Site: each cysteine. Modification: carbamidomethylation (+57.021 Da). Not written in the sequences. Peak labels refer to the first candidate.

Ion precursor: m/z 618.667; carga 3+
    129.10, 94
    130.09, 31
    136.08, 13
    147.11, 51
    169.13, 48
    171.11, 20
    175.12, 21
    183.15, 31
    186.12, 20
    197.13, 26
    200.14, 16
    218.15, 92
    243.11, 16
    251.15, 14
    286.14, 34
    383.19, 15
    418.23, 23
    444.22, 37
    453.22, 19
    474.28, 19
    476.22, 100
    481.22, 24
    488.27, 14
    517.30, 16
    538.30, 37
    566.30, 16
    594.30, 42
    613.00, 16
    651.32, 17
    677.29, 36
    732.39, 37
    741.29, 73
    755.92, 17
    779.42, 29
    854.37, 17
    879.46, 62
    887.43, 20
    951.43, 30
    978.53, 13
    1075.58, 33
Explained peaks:
- y1-H2O, 129.10
- y1-NH3, 130.09
- y1, 147.11
- internal PV-CO, 169.13
- internal GK, 186.12
- internal PV, 197.13
- y2-H2O, 200.14
- y2, 218.15
- b3, 243.11
- internal HL, 251.15
- y4, 418.23
- a5, 453.22
- b5, 481.22
- b10++, 488.27
- y5, 517.30
- y10++, 538.30
- a6, 566.30
- b6, 594.30
- b7, 651.32
- y7, 732.39
- y14++, 755.92
- b8, 779.42
- y8, 879.46
- y9, 978.53
- y10, 1075.58
Candidate: GGQTHLGKPVFNTVAEAK
Probability correct: 0.99
PTMs: none; Molecular formula: C82H132N24O25; Theoretical neutral mass: 1852.9795 Da; Bonds covered: 13 of 17; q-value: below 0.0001
Probable second peptide in the scan: LGDPIGQM[+15.9949]M[+15.9949]DK/2 at m/z 618.78, with b2 171.11, b3 286.14, b4 383.19, y6 741.29, y8 951.43

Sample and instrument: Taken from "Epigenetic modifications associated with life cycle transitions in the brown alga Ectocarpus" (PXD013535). In terms of species, the sample is from Ectocarpus siliculosus. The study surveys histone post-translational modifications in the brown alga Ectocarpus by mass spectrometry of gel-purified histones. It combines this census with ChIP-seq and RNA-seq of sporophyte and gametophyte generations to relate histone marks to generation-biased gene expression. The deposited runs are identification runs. The sample: strain: Ec32; material: histones from isolated nuclei; extract: acid-extracted histones, SDS-PAGE gel band, protease digest. Protein cleavage by trypsin. Which instrument and fragmentation? Q Exactive HF-X and HCD.